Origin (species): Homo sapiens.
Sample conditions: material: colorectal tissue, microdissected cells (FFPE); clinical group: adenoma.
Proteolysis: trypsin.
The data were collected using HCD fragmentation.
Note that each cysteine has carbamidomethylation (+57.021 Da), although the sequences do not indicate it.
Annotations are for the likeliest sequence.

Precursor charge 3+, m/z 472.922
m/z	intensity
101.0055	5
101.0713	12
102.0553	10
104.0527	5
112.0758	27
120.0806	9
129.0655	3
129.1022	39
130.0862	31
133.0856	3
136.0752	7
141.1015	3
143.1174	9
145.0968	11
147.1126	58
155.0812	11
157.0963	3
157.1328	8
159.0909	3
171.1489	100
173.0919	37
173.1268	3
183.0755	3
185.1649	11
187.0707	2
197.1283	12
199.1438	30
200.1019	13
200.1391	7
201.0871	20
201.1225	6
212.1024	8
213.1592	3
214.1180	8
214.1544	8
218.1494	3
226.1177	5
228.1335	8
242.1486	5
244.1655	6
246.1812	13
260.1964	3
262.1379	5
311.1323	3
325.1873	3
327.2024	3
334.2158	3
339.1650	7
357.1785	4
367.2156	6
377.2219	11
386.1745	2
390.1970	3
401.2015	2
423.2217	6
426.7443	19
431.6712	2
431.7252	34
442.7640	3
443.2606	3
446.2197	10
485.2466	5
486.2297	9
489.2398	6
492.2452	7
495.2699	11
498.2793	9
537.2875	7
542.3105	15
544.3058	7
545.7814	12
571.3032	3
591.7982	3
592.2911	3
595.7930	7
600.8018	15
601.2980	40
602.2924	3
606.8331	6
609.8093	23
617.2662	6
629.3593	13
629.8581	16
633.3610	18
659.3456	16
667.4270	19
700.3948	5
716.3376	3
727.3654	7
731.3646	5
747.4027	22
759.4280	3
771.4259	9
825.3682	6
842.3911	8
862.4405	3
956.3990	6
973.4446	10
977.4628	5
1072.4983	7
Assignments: 147.1126 -> y1 +K, 246.1812 -> y2 +V, 377.2219 -> y3 +M, 492.2452 -> y4 +N(deam), 862.4405 -> y7 +VRD, 431.7252 -> y7^2+, 977.4628 -> y8 +D, 489.2398 -> y8^2+, 545.7814 -> y9^2+ +L, 609.8093 -> y10^2+ +Q, 659.3456 -> y11^2+ +V, 199.1438 -> b2 +VV, 327.2024 -> b3 +Q, 129.1022 -> y1-H2O, 130.0862 -> y1-NH3, 600.8018 -> y10-H2O^2+, 601.2980 -> y10-NH3^2+, 171.1489 -> a2, 357.1785 -> internal QLD, 486.2297 -> internal DVRD, 101.0713 -> imm(Q), 104.0527 -> imm(M)
Assignment: VVQLDVRDN(deam)MVK
Match confidence: 99%
Other candidates: none close
Modified residues: deamidation on N9; Formula: C60H105N17O20S; Backbone bonds with an ion: 9 of 11; From protein: Apoptosis-inducing factor 1, mitochondrial (AIFM1, O95831); Protein's organism: Homo sapiens; Neutral mass: 1415.744 Da; Stretches of unproven order: V6-D8